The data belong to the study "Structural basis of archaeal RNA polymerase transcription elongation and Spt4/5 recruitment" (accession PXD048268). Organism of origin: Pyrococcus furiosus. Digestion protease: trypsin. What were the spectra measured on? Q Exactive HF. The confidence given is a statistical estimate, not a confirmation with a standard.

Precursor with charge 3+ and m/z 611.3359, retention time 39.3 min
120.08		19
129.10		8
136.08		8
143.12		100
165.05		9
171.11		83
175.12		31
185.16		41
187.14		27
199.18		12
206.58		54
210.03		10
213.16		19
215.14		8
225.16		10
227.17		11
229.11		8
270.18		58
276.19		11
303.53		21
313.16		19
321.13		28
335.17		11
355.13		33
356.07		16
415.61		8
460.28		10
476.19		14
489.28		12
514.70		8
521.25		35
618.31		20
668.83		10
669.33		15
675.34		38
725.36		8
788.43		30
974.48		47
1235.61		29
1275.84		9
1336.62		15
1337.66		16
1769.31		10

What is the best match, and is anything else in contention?
AVVIITGGFGELGEEGKR, very high, 99%

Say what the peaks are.
mz,ion
120.08,imm F
143.12,a2
171.11,b2
175.12,y1
185.16,int VI-CO
187.14,int IT-CO
199.18,int II-CO
213.16,int VI
215.14,int IT
227.17,int II
270.18,b3
489.28,y4
618.31,y12(2+)
668.83,y13(2+)
669.33,y13(2+) iso1
675.34,y6
725.36,y14(2+)
788.43,y7
974.48,y9
1235.61,y12

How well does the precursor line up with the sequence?
The deviation from the calculated m/z of 611.3353 is +1.0 ppm.

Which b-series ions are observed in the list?
b2 and b3.

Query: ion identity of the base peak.
The peak at m/z 143.12 belongs to a2, i.e. the first 2 residues (AV), charge 1+, minus CO.